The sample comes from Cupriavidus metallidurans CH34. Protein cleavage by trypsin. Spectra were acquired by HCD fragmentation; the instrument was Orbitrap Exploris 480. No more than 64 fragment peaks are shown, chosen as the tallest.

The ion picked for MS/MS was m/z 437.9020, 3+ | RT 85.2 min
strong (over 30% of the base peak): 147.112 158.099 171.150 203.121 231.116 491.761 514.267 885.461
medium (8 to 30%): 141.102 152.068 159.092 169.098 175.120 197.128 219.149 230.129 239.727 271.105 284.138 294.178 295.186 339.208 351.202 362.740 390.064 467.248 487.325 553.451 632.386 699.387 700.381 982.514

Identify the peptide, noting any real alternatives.
1. MVVPWK(+57.02)YGFK (prob. 0.90)

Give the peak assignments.
147.112 is y1, 159.092 is imm. W, 197.128 is int. VP, 203.121 is a2, 231.116 is b2, 284.138 is int. PW, 294.178 is y2, 351.202 is y3, 491.761 is y7^2, 514.267 is y4, 699.387 is y5, 885.461 is y6, 982.514 is y7

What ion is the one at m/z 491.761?
That's y7^2 at m/z 491.761, in other words the last 7 residues (PWKYGFK), charge 2+.

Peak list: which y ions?
y1, y2, y3, y4, y5, y6 and y7.

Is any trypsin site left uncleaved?
None were missed.